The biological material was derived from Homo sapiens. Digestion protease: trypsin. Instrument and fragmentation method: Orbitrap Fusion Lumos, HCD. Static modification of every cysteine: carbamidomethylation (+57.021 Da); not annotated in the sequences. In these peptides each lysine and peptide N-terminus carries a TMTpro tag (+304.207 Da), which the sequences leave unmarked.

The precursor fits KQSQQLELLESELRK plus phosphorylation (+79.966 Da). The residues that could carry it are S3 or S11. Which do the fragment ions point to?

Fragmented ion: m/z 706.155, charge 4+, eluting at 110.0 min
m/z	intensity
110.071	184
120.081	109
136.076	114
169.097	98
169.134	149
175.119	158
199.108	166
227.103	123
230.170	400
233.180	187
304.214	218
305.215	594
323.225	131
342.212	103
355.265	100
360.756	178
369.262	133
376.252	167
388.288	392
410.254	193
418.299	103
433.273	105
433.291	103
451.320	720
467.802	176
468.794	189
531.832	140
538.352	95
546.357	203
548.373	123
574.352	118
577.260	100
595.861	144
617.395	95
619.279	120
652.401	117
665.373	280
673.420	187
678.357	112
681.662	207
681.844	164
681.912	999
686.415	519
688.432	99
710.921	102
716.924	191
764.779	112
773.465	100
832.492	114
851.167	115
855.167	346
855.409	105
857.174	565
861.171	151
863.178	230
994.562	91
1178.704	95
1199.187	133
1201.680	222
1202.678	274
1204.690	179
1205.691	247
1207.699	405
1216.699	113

The modification is on S3: KQS(ph)QQLELLESELRK. The signal assigned to y5++ at 468.794, y9++ at 710.921 and y7 at 1178.704 is compatible with S3 and not with S11.

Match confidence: 0.99
Peak identities: y2++ = 304.214 | whole tag = 305.215 | y3++ = 360.756 | b1++ = 369.262 | b2++ = 433.291 | y1 = 451.320 | b3-H3PO4++ = 467.802 | y5++ = 468.794 | b4-H3PO4++ = 531.832 | b5-H3PO4++ = 595.861 | b6-H3PO4++ = 652.401 | parent-H3PO4++++ = 681.662 | y9++ = 710.921 | b7-H3PO4++ = 716.924 | b8-H3PO4++ = 773.465 | y7 = 1178.704